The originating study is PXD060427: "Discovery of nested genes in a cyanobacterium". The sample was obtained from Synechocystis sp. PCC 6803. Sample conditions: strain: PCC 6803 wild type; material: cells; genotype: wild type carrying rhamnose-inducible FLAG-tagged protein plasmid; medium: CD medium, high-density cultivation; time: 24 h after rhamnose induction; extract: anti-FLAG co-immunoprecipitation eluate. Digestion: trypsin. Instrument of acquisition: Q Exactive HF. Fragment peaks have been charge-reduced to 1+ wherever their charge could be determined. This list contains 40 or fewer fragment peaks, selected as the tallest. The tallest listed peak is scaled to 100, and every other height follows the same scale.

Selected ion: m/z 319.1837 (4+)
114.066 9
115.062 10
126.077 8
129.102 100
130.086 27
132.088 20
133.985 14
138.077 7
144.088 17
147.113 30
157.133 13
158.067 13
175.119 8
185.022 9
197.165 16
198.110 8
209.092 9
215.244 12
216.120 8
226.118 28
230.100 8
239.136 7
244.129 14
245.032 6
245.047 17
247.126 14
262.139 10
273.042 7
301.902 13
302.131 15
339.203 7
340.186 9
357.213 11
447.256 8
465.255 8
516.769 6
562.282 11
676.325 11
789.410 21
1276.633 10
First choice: KIIGDLSDREK - 0.60
Explained peaks:
* 147.11 = y1
* 516.77 = y9^2
* 129.10 = y1-18
* 130.09 = y1-17